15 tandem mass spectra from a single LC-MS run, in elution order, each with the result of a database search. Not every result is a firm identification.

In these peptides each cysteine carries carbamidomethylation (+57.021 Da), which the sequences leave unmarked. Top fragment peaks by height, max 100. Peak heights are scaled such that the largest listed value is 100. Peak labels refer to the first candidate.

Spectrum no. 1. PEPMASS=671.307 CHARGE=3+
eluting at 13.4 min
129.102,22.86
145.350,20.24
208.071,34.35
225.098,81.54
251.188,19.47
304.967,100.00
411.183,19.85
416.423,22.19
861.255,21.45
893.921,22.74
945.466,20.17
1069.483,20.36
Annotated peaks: {"893.921": "y16++", "225.098": "b2 +SH", "411.183": "b3 +W"}
Hits:
1) SHWSQGSSSHTGRPQESR picked at isotope +1 [60%]
2) anything else [40%]

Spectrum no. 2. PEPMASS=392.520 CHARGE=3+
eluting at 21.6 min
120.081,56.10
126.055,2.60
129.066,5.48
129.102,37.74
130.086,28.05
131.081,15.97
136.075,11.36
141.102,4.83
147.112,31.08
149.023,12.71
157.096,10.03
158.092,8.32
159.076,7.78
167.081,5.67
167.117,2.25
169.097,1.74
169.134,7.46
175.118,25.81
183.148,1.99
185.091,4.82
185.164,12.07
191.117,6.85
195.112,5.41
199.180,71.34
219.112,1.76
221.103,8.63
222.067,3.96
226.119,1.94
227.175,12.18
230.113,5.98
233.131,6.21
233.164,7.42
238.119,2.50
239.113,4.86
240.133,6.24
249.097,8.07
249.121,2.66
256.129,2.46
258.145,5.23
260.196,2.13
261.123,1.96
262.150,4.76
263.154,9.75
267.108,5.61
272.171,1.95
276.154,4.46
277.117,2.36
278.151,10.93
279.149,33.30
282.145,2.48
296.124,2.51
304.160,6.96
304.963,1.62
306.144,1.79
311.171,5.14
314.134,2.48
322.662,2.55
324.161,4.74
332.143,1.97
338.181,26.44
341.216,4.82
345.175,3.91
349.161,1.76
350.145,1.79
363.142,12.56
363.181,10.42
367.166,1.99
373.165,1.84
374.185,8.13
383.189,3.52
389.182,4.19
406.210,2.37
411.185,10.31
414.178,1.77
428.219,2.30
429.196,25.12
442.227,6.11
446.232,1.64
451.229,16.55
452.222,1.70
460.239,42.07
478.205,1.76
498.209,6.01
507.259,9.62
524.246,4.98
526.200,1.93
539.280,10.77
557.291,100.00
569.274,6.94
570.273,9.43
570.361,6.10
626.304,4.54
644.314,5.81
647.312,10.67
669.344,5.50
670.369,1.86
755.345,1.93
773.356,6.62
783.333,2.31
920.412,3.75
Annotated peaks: {"147.112": "y1 +K", "278.151": "y2 +M", "406.210": "y3 +Q", "507.259": "y4 +T", "644.314": "y5 +H", "322.662": "y5++", "773.356": "y6 +E", "920.412": "y7 +F", "185.091": "b2 +PS", "256.129": "b3 +A", "129.102": "y1-H2O", "130.086": "y1-NH3", "261.123": "y2-NH3", "389.182": "y3-NH3", "626.304": "y5-H2O", "755.345": "y6-H2O", "167.081": "b2-H2O", "238.119": "b3-H2O", "157.096": "a2", "306.144": "int(SAF)", "414.178": "int(FEH)", "498.209": "int(HTQM)", "120.081": "Imm-F"}
Hits:
1) PSAFEHTQMK [99%]
Species: Mus musculus

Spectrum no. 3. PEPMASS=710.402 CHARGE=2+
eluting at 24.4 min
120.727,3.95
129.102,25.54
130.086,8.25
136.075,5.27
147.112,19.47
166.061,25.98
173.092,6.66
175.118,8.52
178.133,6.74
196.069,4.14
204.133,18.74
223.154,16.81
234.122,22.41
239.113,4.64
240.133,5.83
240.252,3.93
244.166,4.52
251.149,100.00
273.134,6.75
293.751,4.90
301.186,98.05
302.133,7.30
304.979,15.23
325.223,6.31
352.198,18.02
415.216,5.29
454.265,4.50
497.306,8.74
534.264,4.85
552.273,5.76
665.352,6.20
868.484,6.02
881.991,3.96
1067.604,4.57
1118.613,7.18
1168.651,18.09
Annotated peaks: {"147.112": "y1 +K", "204.133": "y2 +G", "301.186": "y3 +P", "497.306": "y5 +PV", "1067.604": "y10", "1168.651": "y11 +T", "251.149": "b2 +LH", "352.198": "b3 +T", "552.273": "b5 +AE", "665.352": "b6 +L", "1118.613": "b10", "129.102": "y1-H2O", "130.086": "y1-NH3", "534.264": "b5-H2O", "223.154": "a2", "173.092": "int(TA)", "239.113": "int(HT)", "302.133": "int(TAE)", "325.223": "int(KPV)", "415.216": "int(TAEL)", "454.265": "int(EKPV)"}
Hits:
1) LHTAELEKPVPGK picked at isotope +1 [99%]
Species: Mus musculus

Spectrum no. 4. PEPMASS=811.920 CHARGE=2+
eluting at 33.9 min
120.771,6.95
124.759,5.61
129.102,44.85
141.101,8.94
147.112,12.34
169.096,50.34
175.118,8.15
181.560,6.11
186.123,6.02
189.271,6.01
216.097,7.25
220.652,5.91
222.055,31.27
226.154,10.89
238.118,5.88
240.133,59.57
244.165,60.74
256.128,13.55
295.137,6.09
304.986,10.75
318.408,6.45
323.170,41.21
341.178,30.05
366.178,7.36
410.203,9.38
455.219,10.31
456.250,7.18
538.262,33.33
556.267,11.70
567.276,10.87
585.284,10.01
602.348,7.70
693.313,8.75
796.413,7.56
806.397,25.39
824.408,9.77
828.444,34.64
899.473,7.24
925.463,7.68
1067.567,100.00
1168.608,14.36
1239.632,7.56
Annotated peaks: {"147.112": "y1 +K", "244.165": "y2 +P", "602.348": "y6", "828.444": "y8 +PE", "899.473": "y9 +A", "1067.567": "y11 +PA", "1168.608": "y12 +T", "1239.632": "y13 +A", "216.097": "b3 +GAS", "455.219": "b6 +PAA", "556.267": "b7 +T", "129.102": "y1-H2O", "226.154": "y2-H2O", "295.137": "b4-H2O", "366.178": "b5-H2O", "538.262": "b7-H2O", "141.101": "int(PA-CO)", "169.096": "int(PA)", "238.118": "int(ASP-H2O)", "240.133": "int(PAA)", "256.128": "int(ASP)", "341.178": "int(PAAT)", "585.284": "int(PESGTI)"}
Hits:
1) GASPAATPAAPESGTIPK [90%]
Species: Mus musculus

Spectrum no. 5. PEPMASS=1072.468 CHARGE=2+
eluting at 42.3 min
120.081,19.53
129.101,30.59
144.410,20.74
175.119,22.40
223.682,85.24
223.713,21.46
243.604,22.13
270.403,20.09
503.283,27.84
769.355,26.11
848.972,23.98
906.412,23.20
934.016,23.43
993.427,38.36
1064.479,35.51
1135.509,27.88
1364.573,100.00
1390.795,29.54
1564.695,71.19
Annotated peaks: {"175.119": "y1 +R", "769.355": "y7", "906.412": "y8 +H", "993.427": "y9 +S", "1064.479": "y10 +A", "1135.509": "y11 +A", "1364.573": "y13 +ND", "1564.695": "y15 +SI", "120.081": "Imm-F"}
Hits:
1) ENSTFSINDAASHTSTMSSR picked at isotope +1 [90%]
Species: Mus musculus

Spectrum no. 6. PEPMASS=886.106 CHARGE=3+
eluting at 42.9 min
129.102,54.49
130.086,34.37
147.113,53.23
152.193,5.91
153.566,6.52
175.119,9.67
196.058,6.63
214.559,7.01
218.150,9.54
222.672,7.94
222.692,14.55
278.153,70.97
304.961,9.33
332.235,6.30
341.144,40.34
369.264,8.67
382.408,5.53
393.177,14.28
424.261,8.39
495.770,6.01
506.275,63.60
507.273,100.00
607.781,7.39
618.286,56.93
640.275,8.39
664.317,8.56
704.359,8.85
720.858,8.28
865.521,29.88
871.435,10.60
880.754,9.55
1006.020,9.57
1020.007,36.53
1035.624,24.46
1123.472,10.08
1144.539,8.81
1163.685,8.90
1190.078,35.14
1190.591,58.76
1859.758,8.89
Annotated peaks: {"147.113": "y1 +K", "278.153": "y2 +M", "393.177": "y3 +D", "618.286": "y5 +PQ", "1123.472": "y10", "1144.539": "y21++", "369.264": "b3 +VLR", "865.521": "b8", "1035.624": "b10 +VA", "1163.685": "b11 +Q", "871.435": "b16++", "1020.007": "b19++ +APE", "1190.078": "b22++ +PQD", "129.102": "y1-H2O", "130.086": "y1-NH3", "424.261": "b8-H2O++", "341.144": "int(PQD)"}
Hits:
1) VLRPQVTAVAQQNQGEAPEPQDMK, carrying a sodium ion in place of a proton (+21.982 Da) at an undetermined site [40%]
2) anything else [60%]

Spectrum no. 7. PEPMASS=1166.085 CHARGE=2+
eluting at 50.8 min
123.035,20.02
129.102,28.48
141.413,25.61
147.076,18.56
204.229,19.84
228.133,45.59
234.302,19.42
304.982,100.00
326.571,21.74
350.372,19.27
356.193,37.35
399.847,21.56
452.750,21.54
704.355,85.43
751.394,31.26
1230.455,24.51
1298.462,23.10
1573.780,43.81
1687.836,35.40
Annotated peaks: {"704.355": "y6", "1573.780": "y15", "1687.836": "y16 +N", "228.133": "b2 +VQ", "356.193": "b3 +Q", "129.102": "y1-H2O"}
Hits:
1) VQQMGVNPTSIDSGVIGKDQEK picked at isotope +1 [60%]
2) anything else [40%]

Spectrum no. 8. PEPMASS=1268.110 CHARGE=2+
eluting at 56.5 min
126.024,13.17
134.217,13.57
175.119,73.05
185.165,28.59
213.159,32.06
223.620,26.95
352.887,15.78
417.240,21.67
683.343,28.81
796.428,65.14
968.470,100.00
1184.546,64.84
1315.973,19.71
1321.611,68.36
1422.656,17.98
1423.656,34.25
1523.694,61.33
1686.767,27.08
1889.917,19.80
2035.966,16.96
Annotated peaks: {"175.119": "y1 +R", "417.240": "y3 +LE", "683.343": "y5 +HE", "796.428": "y6 +I", "968.470": "y8 +GD", "1184.546": "y10 +TD", "1321.611": "y11 +H", "1422.656": "y12 +T", "1523.694": "y13 +T", "1686.767": "y14 +Y", "213.159": "b2 +IV", "185.165": "a2", "1423.656": "y12 iso1"}
Hits:
1) IVANTFTTYTTHTDGDIHELER picked at isotope +1 [99%]
Species: Mus musculus

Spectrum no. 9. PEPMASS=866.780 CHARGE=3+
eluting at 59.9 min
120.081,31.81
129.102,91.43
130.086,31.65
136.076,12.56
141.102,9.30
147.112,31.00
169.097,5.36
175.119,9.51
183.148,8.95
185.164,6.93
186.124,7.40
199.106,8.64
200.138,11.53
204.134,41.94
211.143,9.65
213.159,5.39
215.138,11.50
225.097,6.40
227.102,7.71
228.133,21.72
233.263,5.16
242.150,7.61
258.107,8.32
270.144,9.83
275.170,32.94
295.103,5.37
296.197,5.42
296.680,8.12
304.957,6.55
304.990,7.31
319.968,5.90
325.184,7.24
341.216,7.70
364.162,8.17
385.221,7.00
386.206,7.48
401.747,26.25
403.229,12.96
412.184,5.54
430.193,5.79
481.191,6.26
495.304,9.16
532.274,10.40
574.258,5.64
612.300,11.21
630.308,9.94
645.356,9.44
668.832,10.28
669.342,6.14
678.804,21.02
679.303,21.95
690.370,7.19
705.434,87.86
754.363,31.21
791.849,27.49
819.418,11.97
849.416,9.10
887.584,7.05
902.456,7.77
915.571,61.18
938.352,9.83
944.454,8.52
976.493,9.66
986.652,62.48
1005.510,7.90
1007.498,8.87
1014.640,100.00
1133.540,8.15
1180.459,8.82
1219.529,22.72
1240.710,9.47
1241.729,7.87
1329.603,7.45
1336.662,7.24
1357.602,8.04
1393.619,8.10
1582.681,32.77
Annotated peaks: {"147.112": "y1 +K", "204.134": "y2 +G", "275.170": "y3 +A", "403.229": "y4 +Q", "532.274": "y5 +E", "645.356": "y6 +L", "902.456": "y8 +QE", "1219.529": "y11 +SDD", "678.804": "y12++ +H", "1582.681": "y14 +PE", "791.849": "y14++", "495.304": "b4", "296.680": "b5++ +P", "705.434": "b6 +L", "401.747": "b7++ +P", "915.571": "b8 +L", "1014.640": "b9 +V", "976.493": "b17++", "129.102": "y1-H2O", "130.086": "y1-NH3", "186.124": "y2-H2O", "385.221": "y4-H2O", "386.206": "y4-NH3", "887.584": "a8", "986.652": "a9", "183.148": "int(IP-CO)", "185.164": "int(LV-CO)", "199.106": "int(PE-CO)", "211.143": "int(IP)", "213.159": "int(LV)", "225.097": "int(HS)", "227.102": "int(PE)", "242.150": "int(QI)", "258.107": "int(QE)", "364.162": "int(PEH)", "679.303": "y12++ iso1"}
Hits:
1) RPQIPLPLVPEHSDDQELEQAGK picked at isotope +2 [99%]
Species: Mus musculus

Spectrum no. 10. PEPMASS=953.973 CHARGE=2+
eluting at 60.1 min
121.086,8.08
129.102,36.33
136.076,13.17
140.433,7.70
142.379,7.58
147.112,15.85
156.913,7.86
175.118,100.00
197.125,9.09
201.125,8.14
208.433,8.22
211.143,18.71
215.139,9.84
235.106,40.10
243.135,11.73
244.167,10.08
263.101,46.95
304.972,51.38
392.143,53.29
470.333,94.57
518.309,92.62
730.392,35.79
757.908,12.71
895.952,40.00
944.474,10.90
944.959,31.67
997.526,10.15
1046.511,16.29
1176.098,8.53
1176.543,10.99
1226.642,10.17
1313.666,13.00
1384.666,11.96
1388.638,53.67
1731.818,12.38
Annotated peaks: {"175.118": "y1 +R", "518.309": "y4 +MVL", "730.392": "y6 +PD", "757.908": "y13++", "895.952": "y15++ +FE", "263.101": "b2 +DF", "392.143": "b3 +E", "1176.543": "b10", "1388.638": "b12 +PD", "1731.818": "b15 +MVL", "997.526": "y8-NH3", "1226.642": "y10-NH3", "1313.666": "y11-NH3", "235.106": "a2", "944.474": "precursor-H2O++", "944.959": "precursor-NH3++", "215.139": "int(EL-CO)", "243.135": "int(EL)"}
Hits:
1) DFELASTQQRPDMVLR picked at isotope +1 [90%]
Species: Mus musculus

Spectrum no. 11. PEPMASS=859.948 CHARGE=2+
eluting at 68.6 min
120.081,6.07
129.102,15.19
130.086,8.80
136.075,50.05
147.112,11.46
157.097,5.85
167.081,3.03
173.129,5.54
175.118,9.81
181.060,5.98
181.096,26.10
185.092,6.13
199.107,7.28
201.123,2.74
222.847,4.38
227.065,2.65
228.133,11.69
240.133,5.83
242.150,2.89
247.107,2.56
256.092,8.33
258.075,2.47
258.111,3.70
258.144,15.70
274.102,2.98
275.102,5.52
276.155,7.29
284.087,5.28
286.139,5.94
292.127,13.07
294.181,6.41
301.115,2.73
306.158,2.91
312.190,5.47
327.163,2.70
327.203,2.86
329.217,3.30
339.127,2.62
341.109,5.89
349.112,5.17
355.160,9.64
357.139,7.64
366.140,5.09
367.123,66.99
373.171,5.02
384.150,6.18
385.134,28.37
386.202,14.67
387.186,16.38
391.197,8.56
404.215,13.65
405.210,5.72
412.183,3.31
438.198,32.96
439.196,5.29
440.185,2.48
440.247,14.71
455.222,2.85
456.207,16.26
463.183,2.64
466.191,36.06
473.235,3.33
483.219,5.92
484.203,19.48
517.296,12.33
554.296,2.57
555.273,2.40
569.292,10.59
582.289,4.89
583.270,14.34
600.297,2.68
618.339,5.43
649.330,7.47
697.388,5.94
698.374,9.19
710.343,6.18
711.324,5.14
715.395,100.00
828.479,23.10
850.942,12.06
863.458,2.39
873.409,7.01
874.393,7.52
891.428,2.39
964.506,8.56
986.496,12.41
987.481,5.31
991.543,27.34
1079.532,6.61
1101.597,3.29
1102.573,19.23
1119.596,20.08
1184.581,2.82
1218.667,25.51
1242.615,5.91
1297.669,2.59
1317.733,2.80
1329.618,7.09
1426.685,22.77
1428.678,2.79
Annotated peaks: {"147.112": "y1 +K", "276.155": "y2 +E", "404.215": "y3 +Q", "517.296": "y4 +L", "618.339": "y5 +T", "715.395": "y6 +P", "828.479": "y7 +L", "991.543": "y8 +Y", "1119.596": "y9 +Q", "1218.667": "y10 +V", "1317.733": "y11 +V", "301.115": "b3 +QN(deam)G", "600.297": "b6 +TVV", "129.102": "y1-H2O", "130.086": "y1-NH3", "258.144": "y2-H2O", "386.202": "y3-H2O", "387.186": "y3-NH3", "697.388": "y6-H2O", "698.374": "y6-NH3", "1101.597": "y9-H2O", "1102.573": "y9-NH3", "227.065": "b2-NH3", "284.087": "b3-NH3", "384.150": "b4-H2O", "385.134": "b4-NH3", "483.219": "b5-H2O", "484.203": "b5-NH3", "582.289": "b6-H2O", "583.270": "b6-NH3", "710.343": "b7-H2O", "711.324": "b7-NH3", "873.409": "b8-H2O", "874.393": "b8-NH3", "986.496": "b9-H2O", "987.481": "b9-NH3", "1184.581": "b11-H2O", "1297.669": "b12-H2O", "850.942": "precursor-H2O++", "173.129": "int(TV-CO)", "181.096": "int(PT-H2O)", "199.107": "int(PT)", "201.123": "int(TV)", "228.133": "int(VQ)", "242.150": "int(LQ)", "256.092": "int(N(deam)GT-H2O)", "274.102": "int(N(deam)GT)", "292.127": "int(QY)", "294.181": "int(LPT-H2O)", "312.190": "int(LPT)", "327.203": "int(VVQ)", "373.171": "int(N(deam)GTV)", "391.197": "int(VQY)", "405.210": "int(QYL)", "440.247": "int(PTLQ)", "569.292": "int(PTLQE)", "136.075": "Imm-Y"}
Hits:
1) QN(deam)GTVVQYLPTLQEK [99%]
Species: Mus musculus

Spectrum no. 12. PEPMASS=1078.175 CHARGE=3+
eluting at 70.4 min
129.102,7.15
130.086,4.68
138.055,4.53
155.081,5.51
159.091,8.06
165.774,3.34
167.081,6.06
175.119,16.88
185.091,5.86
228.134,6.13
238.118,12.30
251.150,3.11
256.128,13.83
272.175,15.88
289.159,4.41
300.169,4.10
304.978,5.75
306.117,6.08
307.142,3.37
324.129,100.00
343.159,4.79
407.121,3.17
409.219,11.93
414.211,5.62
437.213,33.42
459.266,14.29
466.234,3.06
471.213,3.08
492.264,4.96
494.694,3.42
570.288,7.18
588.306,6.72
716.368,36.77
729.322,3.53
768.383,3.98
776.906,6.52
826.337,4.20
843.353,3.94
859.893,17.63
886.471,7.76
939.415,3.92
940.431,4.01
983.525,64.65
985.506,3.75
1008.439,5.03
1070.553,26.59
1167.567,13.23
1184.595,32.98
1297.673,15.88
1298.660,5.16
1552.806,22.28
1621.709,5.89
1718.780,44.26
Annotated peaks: {"175.119": "y1 +R", "289.159": "y2 +N", "459.266": "y4 +GL", "588.306": "y5 +E", "716.368": "y7 +GA", "886.471": "y9 +GL", "983.525": "y10 +P", "492.264": "y10++", "1070.553": "y11 +S", "1184.595": "y12 +N", "1297.673": "y13 +L", "1552.806": "y16 +PSA", "776.906": "y16++", "300.169": "b2 +WL", "414.211": "b3 +N", "729.322": "b6 +DAE", "843.353": "b7 +N", "570.288": "y5-H2O", "1167.567": "y12-NH3", "768.383": "y16-NH3++", "826.337": "b7-NH3", "939.415": "b8-NH3", "272.175": "a2", "155.081": "int(PG)", "167.081": "int(SP-H2O)", "185.091": "int(SP)", "228.134": "int(LN)", "238.118": "int(PSA-H2O)", "256.128": "int(PSA)", "343.159": "int(LND)", "159.091": "Imm-W"}
Hits:
1) WLNDAENLSSDSTASSPSALNSPGLGAEGLNR picked at isotope +2 [90%]
Species: Mus musculus

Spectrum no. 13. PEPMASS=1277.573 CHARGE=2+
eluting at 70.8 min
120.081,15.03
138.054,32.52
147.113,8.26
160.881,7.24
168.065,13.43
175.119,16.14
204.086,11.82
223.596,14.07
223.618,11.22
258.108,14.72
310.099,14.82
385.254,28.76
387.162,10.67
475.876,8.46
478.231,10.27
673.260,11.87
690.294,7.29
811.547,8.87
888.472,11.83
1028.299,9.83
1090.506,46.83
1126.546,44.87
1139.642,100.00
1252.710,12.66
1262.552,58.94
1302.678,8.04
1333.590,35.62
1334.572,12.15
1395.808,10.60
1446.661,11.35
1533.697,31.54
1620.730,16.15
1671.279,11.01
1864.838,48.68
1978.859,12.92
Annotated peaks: {"175.119": "y1 +R", "385.254": "y3 +PL", "1090.506": "y10", "1262.552": "y12 +GN(deam)", "1333.590": "y13 +A", "1446.661": "y14 +L", "1533.697": "y15 +S", "1620.730": "y16 +S", "1864.838": "y18 +PF", "1978.859": "y19 +N", "258.108": "b2 +EQ", "690.294": "b6", "387.162": "b3-H2O", "673.260": "b6-NH3", "120.081": "Imm-F"}
Hits:
1) EQFGNNPFSSLAGN(deam)SDNSSSQPLR [90%]
Species: Mus musculus

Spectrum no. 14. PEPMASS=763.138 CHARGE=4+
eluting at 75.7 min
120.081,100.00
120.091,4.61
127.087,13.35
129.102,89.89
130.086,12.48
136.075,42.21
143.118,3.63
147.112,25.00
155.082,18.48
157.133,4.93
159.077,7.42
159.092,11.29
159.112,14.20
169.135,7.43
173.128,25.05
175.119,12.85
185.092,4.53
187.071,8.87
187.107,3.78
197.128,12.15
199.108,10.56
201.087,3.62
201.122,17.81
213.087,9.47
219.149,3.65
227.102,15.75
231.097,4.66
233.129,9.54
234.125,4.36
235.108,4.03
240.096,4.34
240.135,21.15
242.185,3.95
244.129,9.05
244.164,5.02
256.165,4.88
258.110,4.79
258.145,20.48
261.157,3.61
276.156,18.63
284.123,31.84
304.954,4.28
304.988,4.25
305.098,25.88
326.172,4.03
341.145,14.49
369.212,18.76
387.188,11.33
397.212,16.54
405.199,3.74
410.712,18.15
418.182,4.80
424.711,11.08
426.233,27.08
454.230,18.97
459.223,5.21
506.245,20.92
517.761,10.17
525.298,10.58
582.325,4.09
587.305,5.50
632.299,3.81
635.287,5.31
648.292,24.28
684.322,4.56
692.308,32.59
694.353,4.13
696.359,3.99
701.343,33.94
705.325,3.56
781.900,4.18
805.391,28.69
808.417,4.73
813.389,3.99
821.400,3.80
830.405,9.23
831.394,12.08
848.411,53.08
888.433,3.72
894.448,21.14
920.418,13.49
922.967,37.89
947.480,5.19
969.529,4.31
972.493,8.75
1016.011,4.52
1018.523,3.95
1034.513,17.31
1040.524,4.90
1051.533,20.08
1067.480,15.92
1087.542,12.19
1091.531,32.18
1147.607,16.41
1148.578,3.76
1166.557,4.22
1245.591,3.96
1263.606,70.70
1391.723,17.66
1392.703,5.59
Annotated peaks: {"147.112": "y1 +K", "276.156": "y2 +E", "405.199": "y3 +E", "506.245": "y4 +T", "635.287": "y5 +E", "692.308": "y6 +G", "805.391": "y7 +L", "920.418": "y8 +D", "1067.480": "y9 +F", "1166.557": "y10 +V", "1263.606": "y11 +P", "632.299": "y11++", "696.359": "y12++ +K", "894.448": "y16++", "922.967": "y17++ +G", "972.493": "y18++ +V", "1016.011": "y19++ +S", "1051.533": "y20++ +A", "201.122": "b2 +SL", "587.305": "b5 +KEE", "701.343": "b6 +N", "848.411": "b7 +F", "424.711": "b7++", "947.480": "b8 +V", "1018.523": "b9 +A", "129.102": "y1-H2O", "130.086": "y1-NH3", "258.145": "y2-H2O", "387.188": "y3-H2O", "1245.591": "y11-H2O", "684.322": "b6-NH3", "830.405": "b7-H2O", "831.394": "b7-NH3", "1087.542": "b10-H2O", "173.128": "a2", "127.087": "int(GP-CO)", "155.082": "int(GP)", "159.077": "int(AS)", "159.112": "int(SV-CO)", "169.135": "int(PV-CO)", "187.071": "int(EG)", "187.107": "int(SV)", "197.128": "int(PV)", "199.108": "int(PE-CO)", "213.087": "int(ET-H2O)", "227.102": "int(PE)", "231.097": "int(ET)", "242.185": "int(LK)", "244.129": "int(SVG)", "284.123": "int(GPE)", "341.145": "int(GPEG)", "459.223": "int(PVFD)", "525.298": "int(PEGIK)", "120.081": "Imm-F"}
Hits:
1) SLKEENFVASVGPEGIKPVFDLGETEEK picked at isotope +1 [99%]

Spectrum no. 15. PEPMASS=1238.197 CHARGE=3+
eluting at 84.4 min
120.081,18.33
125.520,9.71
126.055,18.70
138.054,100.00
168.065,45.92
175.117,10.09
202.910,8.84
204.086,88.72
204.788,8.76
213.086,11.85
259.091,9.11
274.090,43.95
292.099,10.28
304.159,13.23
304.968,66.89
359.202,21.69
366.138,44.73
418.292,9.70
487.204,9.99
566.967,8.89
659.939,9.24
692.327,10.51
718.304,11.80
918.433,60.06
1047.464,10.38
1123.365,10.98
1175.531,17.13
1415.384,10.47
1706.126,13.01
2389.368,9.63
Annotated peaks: {"175.117": "y1 +R", "359.202": "y3 +PS", "692.327": "y6 +GFE", "918.433": "y8 +PE", "1047.464": "y9 +E", "1175.531": "y10 +Q", "259.091": "b2 +EE", "487.204": "b4 +EV", "718.304": "y12-NH3++", "120.081": "Imm-F"}
Hits:
1) EEEVEMENSLFNSMFLEEANYQEPEGFEPSR picked at isotope +2 [85%]
2) anything else [15%]
Species: Mus musculus

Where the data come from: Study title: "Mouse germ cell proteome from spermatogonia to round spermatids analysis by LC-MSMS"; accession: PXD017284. Organism of origin: Mus musculus. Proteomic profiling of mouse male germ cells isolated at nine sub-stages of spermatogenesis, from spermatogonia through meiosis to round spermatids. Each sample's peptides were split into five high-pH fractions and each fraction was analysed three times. Lysis in urea/thiourea/SDS buffer, DTT reduction, IAM alkylation, trypsin digestion; high-pH reversed-phase fractionation into five fractions; Ultimate 3000 nanoLC with Q Exactive HF data-dependent MS/MS. The sample was digested using trypsin. For these measurements the instrument was Q Exactive HF and fragmentation was done by HCD.